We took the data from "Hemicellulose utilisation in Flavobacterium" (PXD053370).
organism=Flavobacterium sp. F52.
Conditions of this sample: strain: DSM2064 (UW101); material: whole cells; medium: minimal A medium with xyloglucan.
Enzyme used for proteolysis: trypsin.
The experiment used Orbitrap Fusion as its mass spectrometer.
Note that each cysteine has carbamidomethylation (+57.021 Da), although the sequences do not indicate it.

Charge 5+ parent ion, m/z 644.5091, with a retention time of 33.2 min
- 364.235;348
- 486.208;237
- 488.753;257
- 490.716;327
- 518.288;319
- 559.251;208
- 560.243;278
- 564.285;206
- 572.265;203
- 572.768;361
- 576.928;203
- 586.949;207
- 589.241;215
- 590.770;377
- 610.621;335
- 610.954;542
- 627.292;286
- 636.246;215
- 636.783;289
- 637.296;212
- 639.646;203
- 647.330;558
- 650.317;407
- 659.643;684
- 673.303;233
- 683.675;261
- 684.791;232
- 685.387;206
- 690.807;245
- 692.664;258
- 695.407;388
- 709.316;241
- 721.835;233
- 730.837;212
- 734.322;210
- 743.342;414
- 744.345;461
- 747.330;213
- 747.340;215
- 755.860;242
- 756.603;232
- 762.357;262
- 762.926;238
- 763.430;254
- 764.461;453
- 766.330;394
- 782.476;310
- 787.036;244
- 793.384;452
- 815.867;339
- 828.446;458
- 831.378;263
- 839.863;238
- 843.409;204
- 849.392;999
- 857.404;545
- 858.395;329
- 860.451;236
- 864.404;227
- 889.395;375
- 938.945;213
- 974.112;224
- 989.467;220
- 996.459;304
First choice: AKVDAFIDHHLQDSHDFVFFSDEKENK (good)
Mods: none
Elemental formula: C145H208N38O46
Calculated monoisotopic mass: 3217.5105 Da
Error: -0.4 ppm
Cleavages seen: 11 of 26
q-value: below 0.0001
Protein: ATP synthase subunit a (atpB, A0AAC9CYT7)
Residues: 62-88
Measured neutral mass: 3217.509 Da
Order taken from the database: A1-V3, D4-D8, H9-D13, S14-D16, K24-K27
Ions assigned:
- 364.235;348 "?"
- 486.208;237 "?"
- 488.753;257 "?"
- 490.716;327 "?"
- 518.288;319 "y4"
- 559.251;208 "?"
- 560.243;278 "?"
- 564.285;206 "?"
- 572.265;203 "y9^2+"
- 572.768;361 "?"
- 576.928;203 "y14^3+"
- 586.949;207 "?"
- 589.241;215 "?"
- 590.770;377 "?"
- 610.621;335 "b16^3+"
- 610.954;542 "b16^3+ iso1"
- 627.292;286 "?"
- 636.246;215 "?"
- 636.783;289 "?"
- 637.296;212 "?"
- 639.646;203 "?"
- 647.330;558 "y5"
- 650.317;407 "?"
- 659.643;684 "b17^3+"
- 673.303;233 "?"
- 683.675;261 "?"
- 684.791;232 "?"
- 685.387;206 "?"
- 690.807;245 "?"
- 692.664;258 "b18^3+"
- 695.407;388 "?"
- 709.316;241 "?"
- 721.835;233 "?"
- 730.837;212 "?"
- 734.322;210 "?"
- 743.342;414 "?"
- 744.345;461 "y6-H2O"
- 747.330;213 "?"
- 747.340;215 "?"
- 755.860;242 "?"
- 756.603;232 "?"
- 762.357;262 "y6"
- 762.926;238 "?"
- 763.430;254 "?"
- 764.461;453 "?"
- 766.330;394 "?"
- 782.476;310 "?"
- 787.036;244 "y19^3+"
- 793.384;452 "?"
- 815.867;339 "?"
- 828.446;458 "?"
- 831.378;263 "y7-H2O"
- 839.863;238 "?"
- 843.409;204 "b8-NH3"
- 849.392;999 "y7"
- 857.404;545 "?"
- 858.395;329 "?"
- 860.451;236 "b8"
- 864.404;227 "?"
- 889.395;375 "?"
- 938.945;213 "?"
- 974.112;224 "y24^3+"
- 989.467;220 "?"
- 996.459;304 "y8"